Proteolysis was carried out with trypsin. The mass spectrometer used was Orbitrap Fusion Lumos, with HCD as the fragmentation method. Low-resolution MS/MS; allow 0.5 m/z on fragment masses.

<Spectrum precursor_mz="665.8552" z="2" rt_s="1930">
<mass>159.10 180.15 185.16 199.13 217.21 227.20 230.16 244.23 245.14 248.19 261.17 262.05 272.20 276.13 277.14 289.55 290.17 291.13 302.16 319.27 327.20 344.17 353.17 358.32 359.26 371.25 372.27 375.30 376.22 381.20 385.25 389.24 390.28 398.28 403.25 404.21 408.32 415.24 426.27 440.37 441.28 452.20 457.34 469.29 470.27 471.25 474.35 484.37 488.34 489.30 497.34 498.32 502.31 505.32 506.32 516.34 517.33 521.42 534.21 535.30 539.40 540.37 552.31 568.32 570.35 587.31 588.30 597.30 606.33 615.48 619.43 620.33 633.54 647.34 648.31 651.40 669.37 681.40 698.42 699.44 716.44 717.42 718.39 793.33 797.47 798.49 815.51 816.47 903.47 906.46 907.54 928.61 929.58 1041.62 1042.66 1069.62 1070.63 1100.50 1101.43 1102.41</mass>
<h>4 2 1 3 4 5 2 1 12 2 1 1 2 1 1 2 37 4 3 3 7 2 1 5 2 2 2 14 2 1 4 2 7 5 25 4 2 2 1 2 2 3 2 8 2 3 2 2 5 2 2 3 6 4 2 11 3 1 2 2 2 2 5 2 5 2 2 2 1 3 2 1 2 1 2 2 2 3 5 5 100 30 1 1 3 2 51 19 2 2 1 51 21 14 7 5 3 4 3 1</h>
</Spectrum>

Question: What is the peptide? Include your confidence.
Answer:
- TGMIIVPNDAATK | 99%

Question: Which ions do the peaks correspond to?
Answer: 716.44: y7, 815.51: y8, 928.61: y9, 290.17: b3, 717.42: y7+i, 403.25: b4, 929.58: y9+i, 816.47: y8+i, 1041.62: y10, 375.30: a4, 516.34: b5, 390.28: y4, 1042.66: y10+i, 698.42: y7-H2O, 159.10: b2, 385.25: b4-H2O, 505.32: y5, 404.21: b4+i, 797.47: y8-H2O, 498.32: b5-H2O, 319.27: y3, 517.33: b5+i, 619.43: y6, 272.20: b3-H2O, 230.16: y2-H2O, 408.32: y8^2, 620.33: y6+i

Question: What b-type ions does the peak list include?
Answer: b2, b3, b4 and b5.

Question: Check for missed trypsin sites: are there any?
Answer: None.

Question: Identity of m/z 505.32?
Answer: You are looking at y5 at m/z 505.32, which corresponds to the last 5 residues (DAATK), charge 1+.